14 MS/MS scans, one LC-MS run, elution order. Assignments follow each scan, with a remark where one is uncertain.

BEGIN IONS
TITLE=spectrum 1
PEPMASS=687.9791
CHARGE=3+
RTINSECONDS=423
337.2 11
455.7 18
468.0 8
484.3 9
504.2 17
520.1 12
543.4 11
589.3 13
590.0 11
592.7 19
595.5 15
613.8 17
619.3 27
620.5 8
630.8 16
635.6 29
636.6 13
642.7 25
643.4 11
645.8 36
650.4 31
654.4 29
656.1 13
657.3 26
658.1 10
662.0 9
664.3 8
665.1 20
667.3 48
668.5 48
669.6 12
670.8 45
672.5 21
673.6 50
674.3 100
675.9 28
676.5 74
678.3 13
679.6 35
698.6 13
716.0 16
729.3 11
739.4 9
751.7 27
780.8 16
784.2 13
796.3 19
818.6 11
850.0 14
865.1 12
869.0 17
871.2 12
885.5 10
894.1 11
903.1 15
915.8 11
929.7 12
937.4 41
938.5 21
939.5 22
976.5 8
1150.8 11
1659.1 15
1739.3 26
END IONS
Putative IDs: not identified

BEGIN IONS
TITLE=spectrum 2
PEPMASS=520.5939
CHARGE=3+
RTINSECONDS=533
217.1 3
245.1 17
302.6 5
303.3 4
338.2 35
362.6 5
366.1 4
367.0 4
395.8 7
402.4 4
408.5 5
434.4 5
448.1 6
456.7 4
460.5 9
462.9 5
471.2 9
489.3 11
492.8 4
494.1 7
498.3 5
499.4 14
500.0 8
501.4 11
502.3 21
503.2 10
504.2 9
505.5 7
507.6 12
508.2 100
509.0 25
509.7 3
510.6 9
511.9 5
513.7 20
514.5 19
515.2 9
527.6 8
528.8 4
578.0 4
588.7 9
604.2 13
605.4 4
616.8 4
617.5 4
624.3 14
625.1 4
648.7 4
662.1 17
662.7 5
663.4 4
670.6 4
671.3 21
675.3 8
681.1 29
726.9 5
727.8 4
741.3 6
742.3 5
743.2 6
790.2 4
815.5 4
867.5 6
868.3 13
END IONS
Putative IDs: no peptide assigned

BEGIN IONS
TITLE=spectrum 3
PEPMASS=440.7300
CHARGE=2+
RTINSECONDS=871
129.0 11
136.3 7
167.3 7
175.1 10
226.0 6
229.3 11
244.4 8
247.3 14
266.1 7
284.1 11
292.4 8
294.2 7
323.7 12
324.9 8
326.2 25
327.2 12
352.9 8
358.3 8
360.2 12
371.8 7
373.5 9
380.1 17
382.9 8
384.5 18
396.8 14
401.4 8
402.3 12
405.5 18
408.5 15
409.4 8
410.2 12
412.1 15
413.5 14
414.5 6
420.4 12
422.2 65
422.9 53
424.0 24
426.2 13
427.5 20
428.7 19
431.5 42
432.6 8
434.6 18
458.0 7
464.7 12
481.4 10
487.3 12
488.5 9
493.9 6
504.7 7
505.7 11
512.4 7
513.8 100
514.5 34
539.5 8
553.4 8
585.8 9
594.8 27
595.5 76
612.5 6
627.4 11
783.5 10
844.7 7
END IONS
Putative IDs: unassigned

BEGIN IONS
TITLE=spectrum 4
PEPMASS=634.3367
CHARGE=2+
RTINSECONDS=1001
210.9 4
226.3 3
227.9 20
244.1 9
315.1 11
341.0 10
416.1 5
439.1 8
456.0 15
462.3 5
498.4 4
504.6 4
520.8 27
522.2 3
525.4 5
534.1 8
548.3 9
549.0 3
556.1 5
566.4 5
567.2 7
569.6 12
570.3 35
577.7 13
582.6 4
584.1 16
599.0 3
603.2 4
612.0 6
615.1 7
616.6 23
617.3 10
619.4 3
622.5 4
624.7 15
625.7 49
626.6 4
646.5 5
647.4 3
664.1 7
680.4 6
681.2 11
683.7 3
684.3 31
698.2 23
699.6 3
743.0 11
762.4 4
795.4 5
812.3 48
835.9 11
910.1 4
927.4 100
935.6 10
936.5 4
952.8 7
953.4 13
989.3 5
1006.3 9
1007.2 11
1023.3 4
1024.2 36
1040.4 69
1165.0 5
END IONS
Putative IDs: none found

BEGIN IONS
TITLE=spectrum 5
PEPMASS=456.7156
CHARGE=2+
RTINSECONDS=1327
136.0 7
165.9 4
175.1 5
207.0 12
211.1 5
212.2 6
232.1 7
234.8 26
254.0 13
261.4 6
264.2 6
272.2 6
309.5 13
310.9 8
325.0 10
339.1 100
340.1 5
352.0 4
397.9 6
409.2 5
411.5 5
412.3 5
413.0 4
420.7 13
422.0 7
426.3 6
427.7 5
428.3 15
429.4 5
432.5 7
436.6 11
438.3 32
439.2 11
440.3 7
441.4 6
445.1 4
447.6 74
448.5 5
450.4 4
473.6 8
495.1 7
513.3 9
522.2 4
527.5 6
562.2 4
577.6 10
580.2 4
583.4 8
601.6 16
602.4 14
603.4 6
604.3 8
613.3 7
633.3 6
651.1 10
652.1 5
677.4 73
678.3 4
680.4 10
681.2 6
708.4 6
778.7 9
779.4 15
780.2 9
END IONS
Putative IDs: unassigned

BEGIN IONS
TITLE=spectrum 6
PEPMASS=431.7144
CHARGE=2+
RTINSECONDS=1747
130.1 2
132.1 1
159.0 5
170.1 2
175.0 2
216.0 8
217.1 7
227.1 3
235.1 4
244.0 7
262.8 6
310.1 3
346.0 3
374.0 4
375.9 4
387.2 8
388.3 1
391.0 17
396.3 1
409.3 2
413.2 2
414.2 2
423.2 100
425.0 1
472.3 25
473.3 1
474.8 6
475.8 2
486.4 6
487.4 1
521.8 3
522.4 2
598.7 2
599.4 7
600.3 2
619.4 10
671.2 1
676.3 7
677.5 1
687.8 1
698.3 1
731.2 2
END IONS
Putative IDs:
1. WGFPAER (leaning, 70%)
Fragment assignments: 216.0 -> a2, 244.0 -> b2, 310.1 -> y5^2+, 391.0 -> b3, 472.3 -> y4, 473.3 -> y4 isotope, 619.4 -> y5, 676.3 -> y6

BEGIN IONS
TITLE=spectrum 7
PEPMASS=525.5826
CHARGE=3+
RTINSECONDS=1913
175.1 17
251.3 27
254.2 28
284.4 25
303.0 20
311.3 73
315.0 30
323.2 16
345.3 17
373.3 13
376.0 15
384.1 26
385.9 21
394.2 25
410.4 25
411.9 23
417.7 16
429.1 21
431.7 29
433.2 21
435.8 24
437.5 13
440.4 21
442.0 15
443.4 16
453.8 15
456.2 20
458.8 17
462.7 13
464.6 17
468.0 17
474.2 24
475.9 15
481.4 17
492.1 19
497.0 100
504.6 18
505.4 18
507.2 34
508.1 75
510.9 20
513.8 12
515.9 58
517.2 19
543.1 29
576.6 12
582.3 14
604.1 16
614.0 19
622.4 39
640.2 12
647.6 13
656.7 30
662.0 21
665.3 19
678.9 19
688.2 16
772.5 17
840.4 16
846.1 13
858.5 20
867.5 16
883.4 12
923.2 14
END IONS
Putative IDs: no peptide assigned

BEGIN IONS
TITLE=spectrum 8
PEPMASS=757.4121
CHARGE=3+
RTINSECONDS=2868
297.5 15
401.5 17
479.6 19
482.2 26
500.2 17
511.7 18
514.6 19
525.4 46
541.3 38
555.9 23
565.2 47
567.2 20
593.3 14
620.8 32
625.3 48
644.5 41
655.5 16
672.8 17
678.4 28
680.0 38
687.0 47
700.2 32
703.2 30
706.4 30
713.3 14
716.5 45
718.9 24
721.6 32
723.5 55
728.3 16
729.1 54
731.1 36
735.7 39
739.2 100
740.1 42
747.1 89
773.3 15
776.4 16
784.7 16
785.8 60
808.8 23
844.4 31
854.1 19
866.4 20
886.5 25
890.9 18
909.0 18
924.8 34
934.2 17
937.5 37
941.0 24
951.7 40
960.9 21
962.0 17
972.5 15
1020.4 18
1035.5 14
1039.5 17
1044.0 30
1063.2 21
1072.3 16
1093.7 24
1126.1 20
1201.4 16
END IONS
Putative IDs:
1. KAINLC[+57.0215]TEILDTPNLGLAWK (doubtful, 30%)
Fragment assignments: 401.5 -> b7^2+ or y7^2+, 500.2 -> y4-NH3 or y9^2+, 687.0 -> b12^2+, 700.2 -> b6, 735.7 -> y13^2+ or b13^2+, 785.8 -> y14^2+, 866.4 -> y15^2+, 934.2 -> b17^2+

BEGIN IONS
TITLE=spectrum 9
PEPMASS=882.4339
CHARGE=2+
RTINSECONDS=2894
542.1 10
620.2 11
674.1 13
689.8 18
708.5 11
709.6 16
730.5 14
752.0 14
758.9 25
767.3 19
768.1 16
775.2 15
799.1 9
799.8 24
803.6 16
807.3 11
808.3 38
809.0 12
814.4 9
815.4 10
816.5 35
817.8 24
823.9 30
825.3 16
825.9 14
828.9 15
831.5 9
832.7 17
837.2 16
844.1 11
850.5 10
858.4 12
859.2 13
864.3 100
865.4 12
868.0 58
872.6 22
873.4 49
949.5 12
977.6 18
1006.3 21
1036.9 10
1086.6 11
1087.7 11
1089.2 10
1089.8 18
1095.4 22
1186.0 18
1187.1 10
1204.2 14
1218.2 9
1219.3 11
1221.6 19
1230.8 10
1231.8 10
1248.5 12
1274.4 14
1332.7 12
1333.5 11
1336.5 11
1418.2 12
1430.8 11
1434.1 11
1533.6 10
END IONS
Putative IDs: no peptide assigned

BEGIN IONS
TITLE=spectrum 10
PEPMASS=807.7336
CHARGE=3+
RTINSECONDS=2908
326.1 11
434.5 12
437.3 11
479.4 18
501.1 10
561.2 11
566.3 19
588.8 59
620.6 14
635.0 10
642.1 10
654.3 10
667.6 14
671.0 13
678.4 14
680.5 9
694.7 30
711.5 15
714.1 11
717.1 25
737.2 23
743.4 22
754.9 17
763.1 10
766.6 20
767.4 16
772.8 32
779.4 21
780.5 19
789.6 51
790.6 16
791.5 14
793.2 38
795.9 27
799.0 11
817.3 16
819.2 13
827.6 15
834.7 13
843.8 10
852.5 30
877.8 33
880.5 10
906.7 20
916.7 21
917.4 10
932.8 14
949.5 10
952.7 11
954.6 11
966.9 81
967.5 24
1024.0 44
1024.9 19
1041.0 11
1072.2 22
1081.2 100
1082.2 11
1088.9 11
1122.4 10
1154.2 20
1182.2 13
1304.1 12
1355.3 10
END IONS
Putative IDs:
1. FLDLTQATVVPDWLEC[+57.0215]DRDK (fairly confident, 90%)
Error: +4.4 ppm
Fragment assignments: 561.2 -> y8^2+, 642.1 -> b12-H2O^2+, 667.6 -> y10^2+, 717.1 -> y11^2+, 766.6 -> y12^2+, 789.6 -> b7, 790.6 -> b7 isotope, 817.3 -> y13^2+, 852.5 -> y14^2+, 916.7 -> y15^2+, 917.4 -> y7-H2O, 966.9 -> y16^2+, 1081.2 -> y18^2+

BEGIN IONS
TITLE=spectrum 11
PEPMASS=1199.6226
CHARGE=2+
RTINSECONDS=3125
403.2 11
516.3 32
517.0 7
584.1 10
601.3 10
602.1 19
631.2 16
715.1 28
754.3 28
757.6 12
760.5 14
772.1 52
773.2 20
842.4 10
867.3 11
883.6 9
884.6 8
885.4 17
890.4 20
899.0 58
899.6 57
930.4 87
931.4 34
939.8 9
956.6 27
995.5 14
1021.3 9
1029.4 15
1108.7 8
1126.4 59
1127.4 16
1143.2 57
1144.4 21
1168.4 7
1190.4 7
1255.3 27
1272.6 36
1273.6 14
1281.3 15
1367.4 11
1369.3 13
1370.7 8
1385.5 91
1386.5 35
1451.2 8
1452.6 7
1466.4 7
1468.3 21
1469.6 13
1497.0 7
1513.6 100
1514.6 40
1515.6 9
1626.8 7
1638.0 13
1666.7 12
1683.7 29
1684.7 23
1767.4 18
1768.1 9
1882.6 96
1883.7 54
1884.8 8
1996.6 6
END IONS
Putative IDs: not identified

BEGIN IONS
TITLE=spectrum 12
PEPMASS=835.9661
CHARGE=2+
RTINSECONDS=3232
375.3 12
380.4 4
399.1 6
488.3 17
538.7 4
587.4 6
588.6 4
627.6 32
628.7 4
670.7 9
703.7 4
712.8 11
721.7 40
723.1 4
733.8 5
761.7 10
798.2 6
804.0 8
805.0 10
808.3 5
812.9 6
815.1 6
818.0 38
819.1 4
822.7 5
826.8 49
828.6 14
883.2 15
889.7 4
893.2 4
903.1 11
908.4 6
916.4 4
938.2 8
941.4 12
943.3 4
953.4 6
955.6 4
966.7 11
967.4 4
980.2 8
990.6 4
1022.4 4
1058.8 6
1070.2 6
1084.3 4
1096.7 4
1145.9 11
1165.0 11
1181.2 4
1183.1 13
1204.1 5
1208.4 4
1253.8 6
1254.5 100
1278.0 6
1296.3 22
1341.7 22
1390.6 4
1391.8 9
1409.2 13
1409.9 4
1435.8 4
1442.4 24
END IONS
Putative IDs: no peptide assigned

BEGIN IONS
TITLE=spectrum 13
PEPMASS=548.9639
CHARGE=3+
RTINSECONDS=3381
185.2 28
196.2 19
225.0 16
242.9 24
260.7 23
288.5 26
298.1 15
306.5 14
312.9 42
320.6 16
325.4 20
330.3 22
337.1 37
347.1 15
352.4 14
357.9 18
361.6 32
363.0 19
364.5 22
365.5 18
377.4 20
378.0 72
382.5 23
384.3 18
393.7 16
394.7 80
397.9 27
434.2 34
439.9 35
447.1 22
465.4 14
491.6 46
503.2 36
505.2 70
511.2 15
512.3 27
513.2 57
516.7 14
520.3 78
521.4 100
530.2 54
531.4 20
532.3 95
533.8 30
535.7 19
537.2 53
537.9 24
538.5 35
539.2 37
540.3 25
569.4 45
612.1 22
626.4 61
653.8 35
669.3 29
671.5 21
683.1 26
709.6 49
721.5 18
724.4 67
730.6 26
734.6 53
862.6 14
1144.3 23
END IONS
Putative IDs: not identified

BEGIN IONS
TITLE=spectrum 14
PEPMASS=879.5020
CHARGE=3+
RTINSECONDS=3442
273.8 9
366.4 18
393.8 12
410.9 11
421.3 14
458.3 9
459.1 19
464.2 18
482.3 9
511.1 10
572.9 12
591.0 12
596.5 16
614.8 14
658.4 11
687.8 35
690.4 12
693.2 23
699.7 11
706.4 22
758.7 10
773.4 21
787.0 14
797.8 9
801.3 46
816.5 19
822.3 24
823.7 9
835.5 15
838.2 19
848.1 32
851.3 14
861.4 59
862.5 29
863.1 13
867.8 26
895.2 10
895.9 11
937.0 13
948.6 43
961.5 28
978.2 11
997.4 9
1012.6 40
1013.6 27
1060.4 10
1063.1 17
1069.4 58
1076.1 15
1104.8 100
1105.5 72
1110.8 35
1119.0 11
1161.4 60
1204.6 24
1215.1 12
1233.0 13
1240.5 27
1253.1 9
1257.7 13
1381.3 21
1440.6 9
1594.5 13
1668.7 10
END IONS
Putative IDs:
1. NGGSLALQQVLELAVLRDDLIASLK (fairly confident, 90%)
Error: -2.5 ppm
Fragment assignments: 482.3 -> b6-H2O, 948.6 -> y17^2+, 997.4 -> b19^2+, 1012.6 -> y18^2+, 1069.4 -> y19^2+, 1104.8 -> y20^2+, 1161.4 -> y21^2+, 1204.6 -> y22^2+, 1233.0 -> y23^2+

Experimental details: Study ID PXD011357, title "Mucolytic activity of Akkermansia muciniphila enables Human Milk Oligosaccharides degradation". This sample is of Akkermansia muciniphila ATCC BAA-835 origin. Sample details: strain: Muc T (ATCC BAA-835); material: cells; genotype: wild type; medium: basal medium with 0.5% purified mucin; time: 15 h. The proteins had been digested by trypsin. Recorded with CID fragmentation (instrument: LTQ Orbitrap). Fragment m/z values are accurate only to about 0.5.